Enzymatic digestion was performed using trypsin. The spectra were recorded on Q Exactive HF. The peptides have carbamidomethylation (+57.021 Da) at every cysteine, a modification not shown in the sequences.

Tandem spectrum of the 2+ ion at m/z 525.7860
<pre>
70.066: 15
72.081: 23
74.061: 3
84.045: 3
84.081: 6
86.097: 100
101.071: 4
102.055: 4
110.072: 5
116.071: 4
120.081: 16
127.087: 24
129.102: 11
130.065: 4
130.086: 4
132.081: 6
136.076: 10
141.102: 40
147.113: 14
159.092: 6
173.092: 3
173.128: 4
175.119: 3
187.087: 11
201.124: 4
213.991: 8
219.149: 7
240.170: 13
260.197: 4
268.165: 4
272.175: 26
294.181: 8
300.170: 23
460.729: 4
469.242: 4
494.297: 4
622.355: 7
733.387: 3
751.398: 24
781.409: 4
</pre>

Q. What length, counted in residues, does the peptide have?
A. A total of 8 residues.

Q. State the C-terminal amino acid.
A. Lysine (K).

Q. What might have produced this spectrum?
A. {"LWEQSIFK": 0.99}

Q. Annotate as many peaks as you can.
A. 147.113 is y(1); 294.181 is y(2); 494.297 is y(4); 622.355 is y(5); 751.398 is y(6); 469.242 is y(7)²⁺; 300.170 is b(2); 129.102 is y(1)-H2O; 130.086 is y(1)-NH3; 733.387 is y(6)-H2O; 460.729 is y(7)-NH3²⁺; 272.175 is a(2); 173.128 is int(SI-CO); 201.124 is int(SI); 84.045 is imm. E-H2O; 84.081 is imm. K-NH3; 86.097 is imm. L/I; 101.071 is imm. Q; 102.055 is imm. E; 120.081 is imm. F; 159.092 is imm. W